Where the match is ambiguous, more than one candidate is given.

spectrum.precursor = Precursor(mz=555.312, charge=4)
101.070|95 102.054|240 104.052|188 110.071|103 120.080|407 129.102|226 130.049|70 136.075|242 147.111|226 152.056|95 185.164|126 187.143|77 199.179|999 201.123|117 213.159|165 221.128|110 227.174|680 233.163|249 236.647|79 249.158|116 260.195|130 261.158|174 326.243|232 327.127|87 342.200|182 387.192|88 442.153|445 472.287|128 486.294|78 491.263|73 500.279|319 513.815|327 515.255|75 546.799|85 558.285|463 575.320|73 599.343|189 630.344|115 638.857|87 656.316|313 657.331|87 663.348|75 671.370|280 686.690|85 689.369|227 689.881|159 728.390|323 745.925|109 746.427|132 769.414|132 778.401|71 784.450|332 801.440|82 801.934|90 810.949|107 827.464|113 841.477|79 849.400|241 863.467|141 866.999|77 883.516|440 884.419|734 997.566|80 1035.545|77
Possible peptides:
  TREIVELTQLAHNLNPELK, very strong, 99%
Modified residues: none
Explained intensity: 26%
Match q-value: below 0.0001
Neutral mass: 2217.219 Da
Residues the ladder does not order: T1-E3, Q9-L10, A11-H12, N13-N15, P16-E17
Ions assigned:
m/z 728.390: b6
m/z 500.279: b4
m/z 102.054: E immonium
m/z 689.369: y12^2
m/z 129.102: y1-H2O
m/z 147.111: y1
m/z 599.343: b5
m/z 746.427: y13^2 M+1
m/z 260.195: y2
m/z 472.287: a4
m/z 630.344: y11-NH3^2
m/z 827.464: y7
m/z 745.925: y13^2
m/z 110.071: H immonium
m/z 101.070: Q immonium
m/z 801.934: y14-NH3^2
m/z 387.192: b3
m/z 638.857: y11^2
m/z 801.440: b14-NH3^2
m/z 841.477: b7
m/z 486.294: y4
m/z 1035.545: y9
Probable second peptide in the scan: LLVILPEANK, 2+, precursor 555.35. Ions: b2 227.174, b3 326.243, y5 558.285, y6 671.370, y7 784.450, y8 883.516

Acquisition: Digestion enzyme: trypsin. MS/MS on Orbitrap Exploris 480, fragmentation by HCD.